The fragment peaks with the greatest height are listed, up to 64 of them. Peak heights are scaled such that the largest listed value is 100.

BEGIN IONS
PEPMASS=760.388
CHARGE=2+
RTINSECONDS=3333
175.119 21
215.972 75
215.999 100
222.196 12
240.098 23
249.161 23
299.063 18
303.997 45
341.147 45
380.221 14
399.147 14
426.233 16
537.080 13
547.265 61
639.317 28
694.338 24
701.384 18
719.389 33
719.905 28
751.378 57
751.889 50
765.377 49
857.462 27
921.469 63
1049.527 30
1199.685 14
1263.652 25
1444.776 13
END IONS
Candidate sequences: {"QQTLQGVAFPM(+15.99)QR": "very strong, 99%"}
Modified residues: oxidation on M11; Formula: C65H106N20O20S; Share of listed intensity explained: 54%; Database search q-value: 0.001; Observed mass: 1518.761 Da; Residues whose order the peaks leave open: T3-L4, G6-V7, P10-Q12
Peak annotations:
- 175.119: y1
- 240.098: b2-NH3
- 341.147: b3-NH3
- 547.265: y4
- 639.317: b6-NH3
- 694.338: y5
- 751.378: p-H2O^2+
- 751.889: p-NH3^2+
- 765.377: y6
- 857.462: y8-CH4SO
- 921.469: y8
- 1049.527: y9
- 1263.652: y11

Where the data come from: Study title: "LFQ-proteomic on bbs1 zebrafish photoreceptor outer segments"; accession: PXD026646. Sample: Danio rerio. Peptides were produced with trypsin as the protease. Mass spectrometer Q Exactive HF, fragmentation HCD.